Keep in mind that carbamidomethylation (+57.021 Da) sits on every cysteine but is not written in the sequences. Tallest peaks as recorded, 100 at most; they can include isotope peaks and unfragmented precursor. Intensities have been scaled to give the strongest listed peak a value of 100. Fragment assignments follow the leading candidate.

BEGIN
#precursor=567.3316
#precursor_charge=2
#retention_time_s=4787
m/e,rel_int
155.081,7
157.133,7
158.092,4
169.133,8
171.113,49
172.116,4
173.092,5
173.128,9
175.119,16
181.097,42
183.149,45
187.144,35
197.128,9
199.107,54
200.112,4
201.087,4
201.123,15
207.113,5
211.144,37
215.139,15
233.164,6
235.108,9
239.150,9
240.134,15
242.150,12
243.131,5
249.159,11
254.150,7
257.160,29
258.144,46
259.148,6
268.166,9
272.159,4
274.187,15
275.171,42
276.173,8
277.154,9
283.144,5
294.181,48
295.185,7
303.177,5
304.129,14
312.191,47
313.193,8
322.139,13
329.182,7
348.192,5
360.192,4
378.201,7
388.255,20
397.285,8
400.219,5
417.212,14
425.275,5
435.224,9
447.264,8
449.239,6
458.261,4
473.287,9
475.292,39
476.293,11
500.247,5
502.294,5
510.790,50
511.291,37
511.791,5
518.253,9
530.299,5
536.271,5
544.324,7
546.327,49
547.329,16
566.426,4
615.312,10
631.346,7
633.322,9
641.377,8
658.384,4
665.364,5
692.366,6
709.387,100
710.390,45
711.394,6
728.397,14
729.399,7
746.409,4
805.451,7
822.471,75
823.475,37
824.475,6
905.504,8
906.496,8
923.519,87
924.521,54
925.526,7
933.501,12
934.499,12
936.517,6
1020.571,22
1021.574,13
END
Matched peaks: 275.171 y2 +QK, 388.255 y3 +I, 475.292 y4 +S, 546.327 y5 +A, 709.387 y6 +Y, 822.471 y7 +L, 923.519 y8 +T, 1020.571 y9 +P, 510.790 y9^2, 211.144 b2 +LP, 312.191 b3 +T, 425.275 b4 +L, 746.409 b7 +YAS, 257.160 y2-H2O, 258.144 y2-NH3, 458.261 y4-NH3, 692.366 y6-NH3, 805.451 y7-NH3, 905.504 y8-H2O, 906.496 y8-NH3, 294.181 b3-H2O, 728.397 b7-H2O, 183.149 a2, 171.113 int(PT-CO), 173.128 int(SI-CO), 181.097 int(PT-H2O), 187.144 int(TL-CO), 197.128 int(TL-H2O), 199.107 int(PT), 201.123 int(SI), 207.113 int(YA-CO), 215.139 int(TL), 235.108 int(YA), 242.150 int(IQ), 249.159 int(LY-CO), 254.150 int(ASI-H2O), 272.159 int(ASI), 277.154 int(LY), 304.129 int(YAS-H2O), 322.139 int(YAS), 329.182 int(SIQ), 348.192 int(LYA), 360.192 int(TLY-H2O), 378.201 int(TLY), 400.219 int(ASIQ), 435.224 int(LYAS), 449.239 int(TLYA), 633.322 int(PTLYAS), 172.116 int(PT-CO) M+1, 200.112 int(PT) M+1, 259.148 y2-NH3 M+1, 276.173 y2 M+1, 295.185 b3-H2O M+1, 313.193 b3 M+1, 476.293 y4 M+1, 511.291 y9^2 M+1, 511.791 y9^2 M+2, 547.329 y5 M+1, 710.390 y6 M+1, 711.394 y6 M+2, 729.399 b7-H2O M+1, 823.475 y7 M+1, 824.475 y7 M+2, 924.521 y8 M+1, 925.526 y8 M+2, 1021.574 y9 M+1
Candidate sequences:
#1 LPTLYASIQK (prob. 99%)
Calculated mass: 1132.6492 Da
Mass error: -0.5 ppm
Matched intensity: 85%
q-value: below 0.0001
From protein: Formate dehydrogenase, alpha subunit, putative (SPO1796, Q5LSH2)
Species: Ruegeria pomeroyi
Order taken from the database: Q9-K10

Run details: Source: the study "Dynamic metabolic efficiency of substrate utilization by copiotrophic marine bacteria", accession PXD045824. The study's record names Alteromonas macleodii and Ruegeria pomeroyi DSS-3. Experimental condition: strain: DSS-3; material: cells; medium: glucose + acetate. Enzyme: trypsin. Instrument = Orbitrap Fusion.